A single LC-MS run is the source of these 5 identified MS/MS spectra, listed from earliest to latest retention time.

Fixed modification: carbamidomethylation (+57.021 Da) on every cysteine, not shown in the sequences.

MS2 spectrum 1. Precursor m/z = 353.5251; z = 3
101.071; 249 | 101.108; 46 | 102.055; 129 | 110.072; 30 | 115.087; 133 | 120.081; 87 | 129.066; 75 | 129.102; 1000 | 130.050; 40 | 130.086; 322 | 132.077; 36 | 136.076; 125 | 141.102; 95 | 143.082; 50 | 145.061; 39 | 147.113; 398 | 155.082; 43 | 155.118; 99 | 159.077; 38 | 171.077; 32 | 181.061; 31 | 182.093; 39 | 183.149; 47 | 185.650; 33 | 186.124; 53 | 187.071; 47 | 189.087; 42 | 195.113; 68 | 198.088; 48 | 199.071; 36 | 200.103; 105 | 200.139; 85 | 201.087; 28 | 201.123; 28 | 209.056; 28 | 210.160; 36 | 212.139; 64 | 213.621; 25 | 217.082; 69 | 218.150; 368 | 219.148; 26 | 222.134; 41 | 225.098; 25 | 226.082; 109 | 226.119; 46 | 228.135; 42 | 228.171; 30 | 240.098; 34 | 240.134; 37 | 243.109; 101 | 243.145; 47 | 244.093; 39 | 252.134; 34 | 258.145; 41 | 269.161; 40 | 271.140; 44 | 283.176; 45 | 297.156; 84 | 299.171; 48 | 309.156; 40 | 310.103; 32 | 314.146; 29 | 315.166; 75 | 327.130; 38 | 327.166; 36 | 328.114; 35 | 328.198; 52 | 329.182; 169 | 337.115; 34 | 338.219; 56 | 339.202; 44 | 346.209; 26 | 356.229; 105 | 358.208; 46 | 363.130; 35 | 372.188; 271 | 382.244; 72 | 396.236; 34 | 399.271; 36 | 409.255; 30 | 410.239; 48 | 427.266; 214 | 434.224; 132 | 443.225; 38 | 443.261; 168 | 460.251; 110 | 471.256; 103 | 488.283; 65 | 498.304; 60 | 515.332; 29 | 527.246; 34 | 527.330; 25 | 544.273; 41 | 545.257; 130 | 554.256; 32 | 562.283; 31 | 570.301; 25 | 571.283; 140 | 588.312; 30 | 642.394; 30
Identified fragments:
129.102 → y1-18
147.113 → y1
218.150 → y2
130.086 → y1-17
372.188 → b4
101.071 → Q immonium
329.182 → y3-17
443.261 → a5
571.283 → y5-17
102.055 → E immonium
460.251 → y4
226.082 → internal-GEG-18
471.256 → b5
200.139 → y2-18
297.156 → b3-18
315.166 → b3
186.124 → b2
328.198 → y3-18
101.108 → a1
244.093 → internal-GEG
443.225 → y4-17
588.312 → y5
314.146 → internal-NQA
201.123 → y2-17
346.209 → y3
Likeliest peptide: KGEGVQNQAK
Posterior probability: 99%

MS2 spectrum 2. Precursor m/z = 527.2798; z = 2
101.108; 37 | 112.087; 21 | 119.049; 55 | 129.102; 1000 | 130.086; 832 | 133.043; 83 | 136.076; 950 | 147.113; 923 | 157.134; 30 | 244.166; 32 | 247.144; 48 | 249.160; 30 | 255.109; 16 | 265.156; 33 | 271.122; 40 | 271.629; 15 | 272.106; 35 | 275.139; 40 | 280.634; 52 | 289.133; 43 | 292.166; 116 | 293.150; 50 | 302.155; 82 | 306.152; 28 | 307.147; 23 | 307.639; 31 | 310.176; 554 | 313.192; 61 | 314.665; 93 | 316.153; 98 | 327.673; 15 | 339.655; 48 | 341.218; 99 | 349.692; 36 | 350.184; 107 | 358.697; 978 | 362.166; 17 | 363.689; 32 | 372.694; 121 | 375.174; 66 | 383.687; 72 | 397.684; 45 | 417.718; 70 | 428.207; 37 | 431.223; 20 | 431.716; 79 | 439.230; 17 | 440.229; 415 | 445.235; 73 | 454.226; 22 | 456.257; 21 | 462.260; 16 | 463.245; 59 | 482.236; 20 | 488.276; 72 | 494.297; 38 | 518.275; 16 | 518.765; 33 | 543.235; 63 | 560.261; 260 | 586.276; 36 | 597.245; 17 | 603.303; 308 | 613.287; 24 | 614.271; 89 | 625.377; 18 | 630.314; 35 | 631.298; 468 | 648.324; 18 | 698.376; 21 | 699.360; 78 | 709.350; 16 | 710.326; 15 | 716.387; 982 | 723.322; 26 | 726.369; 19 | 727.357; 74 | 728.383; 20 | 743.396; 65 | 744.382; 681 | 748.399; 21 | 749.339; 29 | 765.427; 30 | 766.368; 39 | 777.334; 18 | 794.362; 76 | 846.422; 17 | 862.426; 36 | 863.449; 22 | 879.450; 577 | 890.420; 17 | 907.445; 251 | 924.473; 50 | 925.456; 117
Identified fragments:
129.102 → y1-18
716.387 → a6
136.076 → Y immonium
147.113 → y1
130.086 → y1-17
744.382 → b6
879.450 → a7
310.176 → y2
631.298 → b5
603.303 → a5
560.261 → b4
907.445 → b7
372.694 → b6(2+)
292.166 → y2-18
316.153 → b5(2+)
614.271 → b5-17
133.043 → a1
727.357 → b6-17
445.235 → b3
543.235 → b4-17
280.634 → b4(2+)
293.150 → y2-17
289.133 → b2
271.122 → b2-18
494.297 → y4
428.207 → b3-17
101.108 → K immonium
272.106 → b2-17
518.765 → precursor-17(2+)
363.689 → b6-18(2+)
307.639 → b5-17(2+)
765.427 → y6
613.287 → b5-18
307.147 → b5-18(2+)
454.226 → b7(2+)
748.399 → y6-17
112.087 → R-17 immonium
456.257 → internal-RDAI
726.369 → b6-18
890.420 → b7-17
518.275 → precursor-18(2+)
271.629 → b4-18(2+)
Likeliest peptide: CKRDAIYK
Posterior probability: 99%

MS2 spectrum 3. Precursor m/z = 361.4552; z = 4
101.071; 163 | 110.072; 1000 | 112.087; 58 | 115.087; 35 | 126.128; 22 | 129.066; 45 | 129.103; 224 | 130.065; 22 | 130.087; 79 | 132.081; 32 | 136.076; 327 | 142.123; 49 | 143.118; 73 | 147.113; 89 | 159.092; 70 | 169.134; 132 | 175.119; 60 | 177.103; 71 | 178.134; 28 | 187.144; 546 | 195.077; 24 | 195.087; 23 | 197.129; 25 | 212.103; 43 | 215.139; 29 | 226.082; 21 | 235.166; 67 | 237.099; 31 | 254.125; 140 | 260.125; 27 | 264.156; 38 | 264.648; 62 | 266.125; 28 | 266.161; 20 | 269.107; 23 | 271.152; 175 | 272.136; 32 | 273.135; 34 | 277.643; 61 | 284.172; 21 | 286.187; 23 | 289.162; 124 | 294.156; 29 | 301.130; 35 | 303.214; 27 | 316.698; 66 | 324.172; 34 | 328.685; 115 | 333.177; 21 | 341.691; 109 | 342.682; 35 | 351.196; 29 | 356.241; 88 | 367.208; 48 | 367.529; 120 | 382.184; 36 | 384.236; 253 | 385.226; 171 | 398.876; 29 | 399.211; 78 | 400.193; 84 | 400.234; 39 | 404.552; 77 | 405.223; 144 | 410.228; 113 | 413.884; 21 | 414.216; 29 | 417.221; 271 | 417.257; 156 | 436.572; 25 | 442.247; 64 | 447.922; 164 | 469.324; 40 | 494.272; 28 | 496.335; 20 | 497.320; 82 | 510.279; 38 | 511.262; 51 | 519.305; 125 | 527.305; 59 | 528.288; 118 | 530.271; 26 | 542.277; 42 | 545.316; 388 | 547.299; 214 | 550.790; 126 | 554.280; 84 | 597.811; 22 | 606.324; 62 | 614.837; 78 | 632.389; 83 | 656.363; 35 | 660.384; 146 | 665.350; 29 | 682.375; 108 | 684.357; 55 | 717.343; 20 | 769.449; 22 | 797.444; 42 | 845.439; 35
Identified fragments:
110.072 → H immonium
187.144 → a2
545.316 → y4
136.076 → Y immonium
384.236 → internal-LNR
129.103 → y1-18
547.299 → internal-NRIY
271.152 → internal-NR
447.922 → y10(3+)
101.071 → Q immonium
417.257 → y3
528.288 → y4-17
410.228 → y9(3+)
341.691 → y5(2+)
682.375 → y5
147.113 → y1
497.320 → internal-LNRI
130.087 → y1-17
399.211 → internal-QNR
614.837 → y9(2+)
264.648 → y4-17(2+)
606.324 → y9-17(2+)
527.305 → y4-18
112.087 → R-17 immonium
400.234 → y3-17
301.130 → internal-YH
845.439 → y6
273.135 → internal-YH-28
665.350 → y5-17
215.139 → b2
414.216 → internal-IYH
266.125 → internal-HQ
303.214 → y2
197.129 → b2-18
286.187 → y2-17
333.177 → y5-17(2+)
Likeliest peptide: TLNRIYHQNRK
Posterior probability: 99%

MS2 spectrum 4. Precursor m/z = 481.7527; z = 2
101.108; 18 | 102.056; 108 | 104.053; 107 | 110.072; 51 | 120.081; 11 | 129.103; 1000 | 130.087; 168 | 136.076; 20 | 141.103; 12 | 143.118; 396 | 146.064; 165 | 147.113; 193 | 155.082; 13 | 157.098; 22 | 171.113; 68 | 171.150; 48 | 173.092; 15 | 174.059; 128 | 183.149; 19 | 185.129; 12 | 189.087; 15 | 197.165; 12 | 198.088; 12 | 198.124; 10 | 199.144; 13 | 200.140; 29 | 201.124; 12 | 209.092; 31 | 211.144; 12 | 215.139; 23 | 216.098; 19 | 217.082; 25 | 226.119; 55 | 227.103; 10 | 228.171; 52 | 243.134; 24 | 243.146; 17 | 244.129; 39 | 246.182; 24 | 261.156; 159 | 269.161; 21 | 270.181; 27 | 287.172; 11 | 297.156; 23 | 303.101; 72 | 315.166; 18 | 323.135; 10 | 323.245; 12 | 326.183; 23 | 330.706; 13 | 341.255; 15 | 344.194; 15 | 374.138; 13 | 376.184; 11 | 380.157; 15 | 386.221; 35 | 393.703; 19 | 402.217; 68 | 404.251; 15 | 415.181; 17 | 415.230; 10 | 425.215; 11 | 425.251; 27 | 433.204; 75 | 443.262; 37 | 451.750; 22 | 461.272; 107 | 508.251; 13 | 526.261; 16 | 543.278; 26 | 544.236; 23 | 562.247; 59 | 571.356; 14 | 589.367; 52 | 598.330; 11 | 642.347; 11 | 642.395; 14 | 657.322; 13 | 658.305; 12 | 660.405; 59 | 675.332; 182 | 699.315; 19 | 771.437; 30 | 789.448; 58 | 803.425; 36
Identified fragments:
129.103 → y1-18
147.113 → y1
130.087 → y1-17
146.064 → a1
174.059 → b1
102.056 → E immonium
461.272 → y5
104.053 → M immonium
303.101 → b2
660.405 → y7
789.448 → y8
589.367 → y6
228.171 → y2-18
443.262 → y5-18
386.221 → y8-18(2+)
771.437 → y8-18
246.182 → y2
699.315 → b7-18
216.098 → internal-GGT
315.166 → internal-GGTV
101.108 → K immonium
243.146 → internal-KGG
404.251 → y4
344.194 → internal-KGGT
571.356 → y6-18
642.395 → y7-18
330.706 → y7(2+)
374.138 → b3
198.088 → internal-GGT-18
Likeliest peptide: (ac)-MEAKGGTVK
Posterior probability: 99%

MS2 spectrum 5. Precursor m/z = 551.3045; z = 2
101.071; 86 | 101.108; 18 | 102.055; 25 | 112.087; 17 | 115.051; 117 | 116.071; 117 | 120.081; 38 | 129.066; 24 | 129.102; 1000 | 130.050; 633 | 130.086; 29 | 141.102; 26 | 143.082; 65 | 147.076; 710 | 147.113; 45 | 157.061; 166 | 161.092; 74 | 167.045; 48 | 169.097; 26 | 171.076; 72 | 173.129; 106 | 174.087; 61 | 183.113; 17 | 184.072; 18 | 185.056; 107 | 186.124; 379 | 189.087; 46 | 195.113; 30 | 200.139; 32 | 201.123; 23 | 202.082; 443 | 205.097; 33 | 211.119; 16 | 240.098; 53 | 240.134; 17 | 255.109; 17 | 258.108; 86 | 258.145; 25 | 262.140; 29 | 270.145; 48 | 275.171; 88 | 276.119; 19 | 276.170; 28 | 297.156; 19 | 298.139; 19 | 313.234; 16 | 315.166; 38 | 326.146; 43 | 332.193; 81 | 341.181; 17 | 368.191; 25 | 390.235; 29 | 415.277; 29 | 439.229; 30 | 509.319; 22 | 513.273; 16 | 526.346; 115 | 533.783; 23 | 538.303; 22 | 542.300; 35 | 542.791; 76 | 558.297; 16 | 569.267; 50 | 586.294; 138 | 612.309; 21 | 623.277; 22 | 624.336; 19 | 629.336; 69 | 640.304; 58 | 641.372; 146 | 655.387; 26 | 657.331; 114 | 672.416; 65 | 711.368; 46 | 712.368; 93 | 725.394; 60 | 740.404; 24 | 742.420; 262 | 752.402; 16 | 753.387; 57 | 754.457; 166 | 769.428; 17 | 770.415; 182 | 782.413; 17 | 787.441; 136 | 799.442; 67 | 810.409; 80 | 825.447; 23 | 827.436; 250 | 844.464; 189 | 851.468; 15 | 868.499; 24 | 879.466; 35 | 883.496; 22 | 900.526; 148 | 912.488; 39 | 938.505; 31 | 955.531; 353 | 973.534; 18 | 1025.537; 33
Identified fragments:
147.076 → y1
130.050 → y1-17
202.082 → b2
186.124 → internal-GK
955.531 → b9
742.420 → a7
827.436 → b8
770.415 → b7
900.526 → y8
586.294 → b5
787.441 → y7
657.331 → b6
185.056 → b2-17
275.171 → y2
101.071 → Q immonium
332.193 → y3
810.409 → b8-17
542.791 → precursor-17(2+)
629.336 → a6
799.442 → a8
672.416 → y6
174.087 → a2
640.304 → b6-17
753.387 → b7-17
569.267 → b5-17
315.166 → b3
542.300 → precursor-18(2+)
938.505 → b9-17
655.387 → y6-17
258.145 → y2-17
129.066 → y1-18
883.496 → y8-17
298.139 → b3-17
297.156 → b3-18
184.072 → b2-18
101.108 → K immonium
112.087 → R-17 immonium
769.428 → y7-18
558.297 → a5
752.402 → b7-18
Likeliest peptide: SNLDRALGKQ
Posterior probability: 99%
Looks chimeric with: STSISSFKDK [z=2] - y1 147.113, b2 189.087, y2 262.140, b3 276.119, y3 390.235, y5 624.336, y6 711.368

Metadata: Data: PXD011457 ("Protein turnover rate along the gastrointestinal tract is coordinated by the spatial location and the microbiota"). Organism(s): Mus musculus. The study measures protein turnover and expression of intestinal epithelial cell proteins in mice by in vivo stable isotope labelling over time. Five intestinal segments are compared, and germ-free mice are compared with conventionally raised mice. Sample conditions: fraction: SAX fraction pH 11. For digestion, trypsin was used. Spectra were acquired by HCD fragmentation.